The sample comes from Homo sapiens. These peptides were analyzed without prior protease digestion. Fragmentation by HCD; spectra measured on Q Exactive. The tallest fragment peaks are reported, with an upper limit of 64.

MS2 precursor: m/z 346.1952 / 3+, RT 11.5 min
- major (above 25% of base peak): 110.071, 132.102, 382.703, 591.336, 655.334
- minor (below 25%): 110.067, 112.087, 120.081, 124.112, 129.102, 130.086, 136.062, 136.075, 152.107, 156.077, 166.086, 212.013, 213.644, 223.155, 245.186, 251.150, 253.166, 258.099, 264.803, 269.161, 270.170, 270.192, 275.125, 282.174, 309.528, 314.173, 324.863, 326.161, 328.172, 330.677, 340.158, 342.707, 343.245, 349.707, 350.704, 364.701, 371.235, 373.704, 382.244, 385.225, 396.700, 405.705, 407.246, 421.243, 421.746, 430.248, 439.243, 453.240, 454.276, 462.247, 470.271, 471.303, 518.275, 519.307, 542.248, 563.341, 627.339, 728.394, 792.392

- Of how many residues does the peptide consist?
  8 residues.

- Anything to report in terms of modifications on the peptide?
  Yes, it is modified: oxidation on M4.

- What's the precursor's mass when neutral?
  The calculation (m/z − 1.00728) × 3 returns 1035.564 Da.

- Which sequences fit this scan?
  LRTM(ox)HHLL
Est. probability: 99%

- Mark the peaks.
  - Imm-H, 110.07
- Imm-R-NH3, 112.09
- y1, 132.10
- internal HL-CO, 223.16
- y2, 245.19
- internal HL, 251.15
- b2-NH3, 253.17
- b2, 270.19
- internal HH, 275.13
- precursor-CH4SO^3, 324.86
- b5^2, 328.17
- a3, 343.25
- y3, 382.24
- b6^2, 396.70
- y7-CH4SO^2, 430.25
- b7^2, 453.24
- b4-CH4SO, 454.28
- y7^2, 462.25
- b4, 518.28
- y4, 519.31
- internal RTM(ox)H, 542.25
- b5-CH4SO, 591.34
- a5, 627.34
- b5, 655.33
- b6-CH4SO, 728.39
- b6, 792.39

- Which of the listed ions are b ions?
  b2, b4, b5, b6 and b7.

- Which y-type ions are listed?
  y1, y2, y3, y4 and y7.

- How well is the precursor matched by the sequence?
  From the calculated m/z, 346.1955, an error of -1.0 ppm follows.